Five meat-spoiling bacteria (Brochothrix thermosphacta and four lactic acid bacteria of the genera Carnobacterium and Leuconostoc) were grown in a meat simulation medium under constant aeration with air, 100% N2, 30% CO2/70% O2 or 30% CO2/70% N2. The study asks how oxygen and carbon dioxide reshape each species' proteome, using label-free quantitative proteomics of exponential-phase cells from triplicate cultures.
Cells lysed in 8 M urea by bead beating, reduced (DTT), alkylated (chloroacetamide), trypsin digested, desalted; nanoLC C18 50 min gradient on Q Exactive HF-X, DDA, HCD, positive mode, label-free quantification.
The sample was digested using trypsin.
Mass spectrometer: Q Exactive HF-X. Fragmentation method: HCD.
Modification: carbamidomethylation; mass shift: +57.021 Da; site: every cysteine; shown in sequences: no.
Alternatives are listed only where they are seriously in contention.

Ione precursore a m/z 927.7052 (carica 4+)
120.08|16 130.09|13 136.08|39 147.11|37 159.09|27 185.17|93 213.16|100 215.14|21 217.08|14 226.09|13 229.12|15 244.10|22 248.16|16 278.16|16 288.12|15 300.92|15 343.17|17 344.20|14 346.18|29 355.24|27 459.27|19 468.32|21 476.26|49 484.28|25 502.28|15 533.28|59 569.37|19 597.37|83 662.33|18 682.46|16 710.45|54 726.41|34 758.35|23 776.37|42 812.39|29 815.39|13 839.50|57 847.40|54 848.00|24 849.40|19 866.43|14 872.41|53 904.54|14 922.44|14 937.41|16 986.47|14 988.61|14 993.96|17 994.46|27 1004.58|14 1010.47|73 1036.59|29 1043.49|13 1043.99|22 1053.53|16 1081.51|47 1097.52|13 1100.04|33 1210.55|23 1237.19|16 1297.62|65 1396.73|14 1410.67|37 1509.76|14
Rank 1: VLMSAVANAEHNYDLDVENLVISEAYANEGPTMK (very high, 99%)
Calculated mass: 3706.7495 Da; Share of listed intensity explained: 50%; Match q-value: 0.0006; Neutral mass: 3706.792 Da
Peak identities:
147.11 y1+
278.16 y2+
476.26 y4+
533.28 y5+
776.37 y7+
1010.47 y9+
1081.51 y10+
1210.55 y11+
1410.67 y13+
213.16 b2+
344.20 b3+
502.28 b5+
758.35 b14++
872.41 b16++
986.47 b18++
1043.49 b19++
1100.04 b20++
130.09 y1-NH3+
185.17 a2+
217.08 int. SE
226.09 int. EN-H2O
229.12 int. DL
244.10 int. EN
288.12 int. SEA
343.17 int. VEN
136.08 Y immonium
1043.99 b19++ iso1